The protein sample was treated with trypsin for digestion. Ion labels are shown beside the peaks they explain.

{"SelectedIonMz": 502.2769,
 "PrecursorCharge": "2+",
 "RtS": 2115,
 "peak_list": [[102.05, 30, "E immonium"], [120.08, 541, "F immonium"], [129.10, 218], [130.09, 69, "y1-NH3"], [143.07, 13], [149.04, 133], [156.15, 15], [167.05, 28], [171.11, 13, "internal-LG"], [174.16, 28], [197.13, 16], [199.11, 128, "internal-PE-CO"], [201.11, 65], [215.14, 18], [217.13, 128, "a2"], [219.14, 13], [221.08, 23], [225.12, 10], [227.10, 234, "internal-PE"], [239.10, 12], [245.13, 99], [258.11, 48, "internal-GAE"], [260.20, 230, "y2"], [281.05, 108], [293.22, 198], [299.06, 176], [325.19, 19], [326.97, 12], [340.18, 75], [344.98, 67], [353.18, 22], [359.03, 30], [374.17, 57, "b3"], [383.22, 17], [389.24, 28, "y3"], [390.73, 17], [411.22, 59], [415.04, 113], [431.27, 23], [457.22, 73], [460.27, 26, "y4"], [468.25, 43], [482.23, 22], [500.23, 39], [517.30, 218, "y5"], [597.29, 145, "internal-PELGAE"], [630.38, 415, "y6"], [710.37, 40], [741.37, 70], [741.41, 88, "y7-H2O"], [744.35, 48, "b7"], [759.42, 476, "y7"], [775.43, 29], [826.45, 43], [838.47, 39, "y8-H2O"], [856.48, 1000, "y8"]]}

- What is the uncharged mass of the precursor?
  The value is 1002.539 Da, the product of (m/z − 1.00728) and 2.

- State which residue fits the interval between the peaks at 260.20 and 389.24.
  Gap: 129.04 | Match: glutamate (E) | Residue mass: 129.04

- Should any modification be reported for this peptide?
  Negative.

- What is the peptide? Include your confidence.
  #1 FPELGAEIK (0.99)

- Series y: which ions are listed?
  y2, y3, y4, y5, y6, y7 and y8.

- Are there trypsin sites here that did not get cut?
  None were missed.

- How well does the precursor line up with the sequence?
  The calculated m/z comes out at 502.2766, for an error of +0.6 ppm.